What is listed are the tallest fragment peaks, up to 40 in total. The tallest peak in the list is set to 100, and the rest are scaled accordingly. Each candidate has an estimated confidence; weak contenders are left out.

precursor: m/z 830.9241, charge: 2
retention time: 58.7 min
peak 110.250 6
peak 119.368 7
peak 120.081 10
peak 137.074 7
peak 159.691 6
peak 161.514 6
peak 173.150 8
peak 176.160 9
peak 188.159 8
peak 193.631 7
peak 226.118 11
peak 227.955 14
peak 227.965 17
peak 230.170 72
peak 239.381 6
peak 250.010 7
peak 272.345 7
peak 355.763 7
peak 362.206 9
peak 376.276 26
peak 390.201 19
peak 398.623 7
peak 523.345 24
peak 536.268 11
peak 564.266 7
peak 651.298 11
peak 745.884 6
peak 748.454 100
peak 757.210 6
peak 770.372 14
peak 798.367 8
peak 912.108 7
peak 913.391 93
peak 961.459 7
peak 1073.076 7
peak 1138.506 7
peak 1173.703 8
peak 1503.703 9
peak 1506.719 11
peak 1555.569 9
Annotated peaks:
376.276: y1 +K[+229.1629]
523.345: y2 +F
748.454: y4 +PQ
390.201: b1 +[+229.1629]-C[+57.0215]
564.266: b3 +SS
651.298: b4 +S
798.367: b5 +F
913.391: b6 +D
1138.506: b8 +PQ
362.206: a1
536.268: a3
770.372: a5
226.118: internal PQ
120.081: immonium F
230.170: tag ion
Interpretation: [+229.1629]-C[+57.0215]SSSFDPQFK[+229.1629] (0.99)
Molecular formula: C68[13C]8H115N15[15N]2O22S | Calculated mass: 1659.8332 Da | Mass error: +0.2 ppm | Share of listed intensity explained: 68% | Cleavages seen: 7 of 9 | From protein: Coatomer subunit alpha (alphaCOP, O77285) | Location: 1198-1207 | Species: Drosophila melanogaster | Measured neutral mass: 1659.834 Da | Cleavage: one end was not made by the enzyme | Stretches of unproven order: P7-Q8

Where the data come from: Species sampled: Drosophila melanogaster. The sample: material: embryos; time: 18-24 h after egg laying; extract: anti-HA immunoprecipitation; mixed conditions: BRWD3-HA IP and Oregon-R control IP, 3 replicates each. Proteolysis: trypsin. The instrument was Orbitrap Fusion, and the fragmentation method was HCD.